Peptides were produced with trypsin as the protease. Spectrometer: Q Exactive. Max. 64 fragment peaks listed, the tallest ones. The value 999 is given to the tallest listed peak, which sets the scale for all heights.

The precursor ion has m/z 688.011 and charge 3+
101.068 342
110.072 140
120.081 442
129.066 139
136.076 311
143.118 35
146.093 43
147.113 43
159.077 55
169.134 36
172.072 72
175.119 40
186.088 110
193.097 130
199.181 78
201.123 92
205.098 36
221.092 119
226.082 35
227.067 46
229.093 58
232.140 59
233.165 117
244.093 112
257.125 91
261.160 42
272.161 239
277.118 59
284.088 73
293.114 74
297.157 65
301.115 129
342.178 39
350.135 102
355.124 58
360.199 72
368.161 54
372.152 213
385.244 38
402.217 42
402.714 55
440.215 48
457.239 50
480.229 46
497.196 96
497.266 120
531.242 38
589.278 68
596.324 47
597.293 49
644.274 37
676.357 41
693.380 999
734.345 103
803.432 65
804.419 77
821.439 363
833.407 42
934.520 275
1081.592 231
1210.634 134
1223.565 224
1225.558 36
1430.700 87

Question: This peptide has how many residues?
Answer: Residues: 18.

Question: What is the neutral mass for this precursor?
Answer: 2061.011 Da. Working: subtract the proton mass 1.00728 from the m/z, then multiply by 3.

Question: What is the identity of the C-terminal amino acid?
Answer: Arginine [R].

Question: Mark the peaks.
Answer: 175.119: y1 +R, 232.140: y2 +G, 360.199: y3 +Q, 596.324: y5 +VH, 693.380: y6 +P, 821.439: y7 +Q, 934.520: y8 +I, 1081.592: y9 +F, 1210.634: y10 +E, 129.066: b2 +AG, 257.125: b3 +Q, 372.152: b4 +D, 480.229: y4-NH3, 676.357: y6-NH3, 804.419: y7-NH3, 402.714: y7-NH3 2+, 355.124: b4-NH3, 1223.565: b11-H2O, 186.088: int GQ, 193.097: int GY-CO, 205.098: int FG, 221.092: int GY, 233.165: int IF-CO, 244.093: int QD, 261.160: int IF, 277.118: int EF, 293.114: int YE, 301.115: int GQD, 350.135: int GYE, 368.161: int FGY, 110.072: Imm-H, 120.081: Imm-F, 136.076: Imm-Y

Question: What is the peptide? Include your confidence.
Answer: AGQDIFGYEFIQPVHQGR
P(correct): 99%
Looks chimeric with: TGIILGNGIGGFEVHESSFK (3+), giving 147.113: y1, 159.077: b2, 272.161: b3, 385.244: b4, 597.293: y5, 734.345: y6